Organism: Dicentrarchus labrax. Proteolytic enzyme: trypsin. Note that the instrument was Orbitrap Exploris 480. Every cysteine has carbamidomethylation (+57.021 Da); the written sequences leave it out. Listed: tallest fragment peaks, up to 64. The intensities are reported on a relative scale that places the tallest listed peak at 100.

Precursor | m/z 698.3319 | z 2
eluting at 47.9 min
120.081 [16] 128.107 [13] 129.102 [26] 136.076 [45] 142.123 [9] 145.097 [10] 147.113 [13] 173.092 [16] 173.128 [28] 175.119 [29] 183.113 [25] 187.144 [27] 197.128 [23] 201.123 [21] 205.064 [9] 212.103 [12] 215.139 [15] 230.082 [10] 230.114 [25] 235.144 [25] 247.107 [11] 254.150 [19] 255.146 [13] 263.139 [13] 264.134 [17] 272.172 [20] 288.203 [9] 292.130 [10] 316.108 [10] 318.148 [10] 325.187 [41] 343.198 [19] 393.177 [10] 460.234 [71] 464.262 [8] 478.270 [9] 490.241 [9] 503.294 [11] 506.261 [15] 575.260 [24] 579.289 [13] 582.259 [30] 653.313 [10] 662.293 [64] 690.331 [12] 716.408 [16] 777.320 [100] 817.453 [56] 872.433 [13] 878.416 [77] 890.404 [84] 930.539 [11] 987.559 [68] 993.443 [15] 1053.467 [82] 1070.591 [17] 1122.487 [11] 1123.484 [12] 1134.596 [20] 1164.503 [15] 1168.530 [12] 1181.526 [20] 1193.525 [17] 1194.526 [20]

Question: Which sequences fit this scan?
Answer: LTQYIDSN[+0.9840]GMPR
Estimated probability: 99%
Close rivals: none close

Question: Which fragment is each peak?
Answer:
ion	m/z
immonium Y	136.076
y1	175.119
a2	187.144
b2-H2O	197.128
internal TQ-H2O	212.103
b2	215.139
internal TQ	230.114
y2-NH3	255.146
internal QY-CO	264.134
y2	272.172
internal QY	292.130
b3-H2O	325.187
b3	343.198
internal TQY	393.177
y4	460.234
a4	478.270
b4	506.261
y5	575.260
y10-H2O++	582.259
y6	662.293
y7	777.320
y8	890.404
y9	1053.467
y10-NH3	1164.503
y10	1181.526

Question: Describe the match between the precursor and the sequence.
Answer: Theory gives m/z 698.3323; the error is then -0.6 ppm.

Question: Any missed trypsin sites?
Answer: No missed cleavages.